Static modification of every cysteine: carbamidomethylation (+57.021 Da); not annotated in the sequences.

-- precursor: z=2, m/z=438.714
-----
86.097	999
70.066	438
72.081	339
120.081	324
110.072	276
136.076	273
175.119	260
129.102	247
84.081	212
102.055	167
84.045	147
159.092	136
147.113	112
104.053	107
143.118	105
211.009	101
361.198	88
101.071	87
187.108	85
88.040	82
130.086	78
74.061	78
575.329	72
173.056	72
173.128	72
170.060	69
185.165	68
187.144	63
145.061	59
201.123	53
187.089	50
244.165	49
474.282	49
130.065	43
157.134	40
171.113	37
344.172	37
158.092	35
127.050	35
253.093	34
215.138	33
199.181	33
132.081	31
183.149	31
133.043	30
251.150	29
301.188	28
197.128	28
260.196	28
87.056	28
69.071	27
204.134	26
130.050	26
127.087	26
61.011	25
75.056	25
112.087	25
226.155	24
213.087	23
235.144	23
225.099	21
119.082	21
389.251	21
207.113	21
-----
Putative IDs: {"DGETIWR": "75%", "anything else": "25%"}
Observed mass: 875.413 Da
Annotation: 175.119: y1 | 361.198: y2 | 474.282: y3 | 575.329: y4 | 173.056: b2 | 158.092: y1-NH3 | 344.172: y2-NH3 | 88.040: a1 | 145.061: a2 | 74.061: imm T | 84.045: imm E-H2O | 86.097: imm L/I | 102.055: imm E | 112.087: imm R-NH3 | 159.092: imm W

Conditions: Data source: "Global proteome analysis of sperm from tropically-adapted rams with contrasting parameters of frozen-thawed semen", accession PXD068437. The sample derives from Ovis aries. Label-free shotgun proteomics of sperm from tropically adapted hair rams classified as high or low semen freezability based on the loss of post-thaw motility. Each ram contributed two pooled sperm samples, from odd- and even-numbered collection days, each run in technical duplicate. The aim was to find proteins linked to sperm cryotolerance. Sample conditions: strain: hair sheep. Digestion protease: trypsin. Instrument: Q Exactive Plus.